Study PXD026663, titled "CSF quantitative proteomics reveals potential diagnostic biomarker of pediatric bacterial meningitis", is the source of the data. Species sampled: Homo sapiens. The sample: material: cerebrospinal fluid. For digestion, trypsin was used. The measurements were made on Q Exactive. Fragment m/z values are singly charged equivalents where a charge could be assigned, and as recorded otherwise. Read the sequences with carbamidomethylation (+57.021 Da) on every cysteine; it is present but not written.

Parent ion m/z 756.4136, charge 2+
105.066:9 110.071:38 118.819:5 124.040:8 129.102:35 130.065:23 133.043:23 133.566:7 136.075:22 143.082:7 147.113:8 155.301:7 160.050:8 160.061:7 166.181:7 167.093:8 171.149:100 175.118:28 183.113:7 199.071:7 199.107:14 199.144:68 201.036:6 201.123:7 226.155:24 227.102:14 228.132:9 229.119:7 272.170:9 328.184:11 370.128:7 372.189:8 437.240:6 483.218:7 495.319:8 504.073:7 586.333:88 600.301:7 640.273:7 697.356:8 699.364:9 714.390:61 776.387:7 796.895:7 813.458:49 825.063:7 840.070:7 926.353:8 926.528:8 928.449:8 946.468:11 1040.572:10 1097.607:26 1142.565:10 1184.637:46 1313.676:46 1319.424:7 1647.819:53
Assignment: VVESGGGLVQPGGSLR
Estimated confidence: firm
Bonds covered: 9 of 15
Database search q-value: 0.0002
Order not shown by the fragments: P11-L15
What each peak is:
a2	171.149
y1	175.118
internal SL-H2O	183.113
b2	199.144
internal SL	201.123
internal VQ	228.132
internal VE	229.119
b3	328.184
y6	586.333
y7-NH3	697.356
b8	699.364
y7	714.390
y8	813.458
y9	926.528
y11	1040.572
y12	1097.607
y13	1184.637
y14	1313.676